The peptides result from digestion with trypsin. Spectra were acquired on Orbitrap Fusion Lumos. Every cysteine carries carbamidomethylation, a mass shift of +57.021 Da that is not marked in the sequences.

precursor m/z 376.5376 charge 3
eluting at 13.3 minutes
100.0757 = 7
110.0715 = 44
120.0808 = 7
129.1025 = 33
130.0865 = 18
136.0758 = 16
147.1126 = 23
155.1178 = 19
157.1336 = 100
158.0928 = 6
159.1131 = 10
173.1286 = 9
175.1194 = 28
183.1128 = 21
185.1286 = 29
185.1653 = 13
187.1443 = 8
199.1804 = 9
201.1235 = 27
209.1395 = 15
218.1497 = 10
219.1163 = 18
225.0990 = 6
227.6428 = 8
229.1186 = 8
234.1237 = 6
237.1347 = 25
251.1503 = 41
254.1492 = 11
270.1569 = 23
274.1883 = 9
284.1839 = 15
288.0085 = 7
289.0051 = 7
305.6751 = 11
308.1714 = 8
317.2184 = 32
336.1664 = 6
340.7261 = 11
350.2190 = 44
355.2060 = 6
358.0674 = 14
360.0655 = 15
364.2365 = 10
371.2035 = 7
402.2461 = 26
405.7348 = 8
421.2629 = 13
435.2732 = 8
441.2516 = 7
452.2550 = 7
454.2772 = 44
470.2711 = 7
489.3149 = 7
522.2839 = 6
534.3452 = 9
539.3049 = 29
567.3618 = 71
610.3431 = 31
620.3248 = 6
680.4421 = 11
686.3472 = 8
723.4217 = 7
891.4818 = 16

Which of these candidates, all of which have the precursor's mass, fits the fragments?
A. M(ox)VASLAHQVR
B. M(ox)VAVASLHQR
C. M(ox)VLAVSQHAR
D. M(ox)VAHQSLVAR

(A)
Matched b and y ions stand at 10 for A, 3 for B, 2 for C and 3 for D.

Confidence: confident
Fragment ions: 110.0715 (imm H), 610.3431 (y5), 539.3049 (y4), 175.1194 (y1), 402.2461 (y3), 270.1569 (y4 2+), 183.1128 (b2-CH4SO), 219.1163 (a2), 305.6751 (y5 2+), 254.1492 (b3-CH4SO), 274.1883 (y2), 405.7348 (y7 2+), 441.2516 (y8 2+), 723.4217 (y6), 355.2060 (p-CH4SO 3+), 158.0928 (y1-NH3), 522.2839 (y4-NH3)